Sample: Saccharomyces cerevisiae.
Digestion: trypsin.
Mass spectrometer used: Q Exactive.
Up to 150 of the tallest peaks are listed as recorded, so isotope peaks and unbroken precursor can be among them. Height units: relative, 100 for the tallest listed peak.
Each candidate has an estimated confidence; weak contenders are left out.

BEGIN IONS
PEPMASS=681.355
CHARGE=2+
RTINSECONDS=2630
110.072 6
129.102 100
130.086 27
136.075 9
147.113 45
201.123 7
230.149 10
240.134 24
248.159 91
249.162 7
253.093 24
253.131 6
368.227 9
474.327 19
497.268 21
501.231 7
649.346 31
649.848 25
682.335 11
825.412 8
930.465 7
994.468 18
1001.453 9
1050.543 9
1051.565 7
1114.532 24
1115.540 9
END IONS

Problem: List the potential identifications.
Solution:
  [Gln->pyro-Glu]-QKKEEM[Oxidation]DLITK [very high, 99%]

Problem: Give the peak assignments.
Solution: 147.11 = y1 | 248.16 = y2 | 474.33 = y4 | 994.47 = y8 | 240.13 = b2 | 368.23 = b3 | 497.27 = b4 | 1001.45 = b8 | 501.23 = b8++ | 1114.53 = b9 | 129.10 = y1-H2O | 130.09 = y1-NH3 | 230.15 = y2-H2O | 1050.54 = b9-CH4SO | 649.35 = precursor-CH4SO++ | 249.16 = y2 iso1 | 649.85 = precursor-CH4SO++ iso1 | 1115.54 = b9 iso1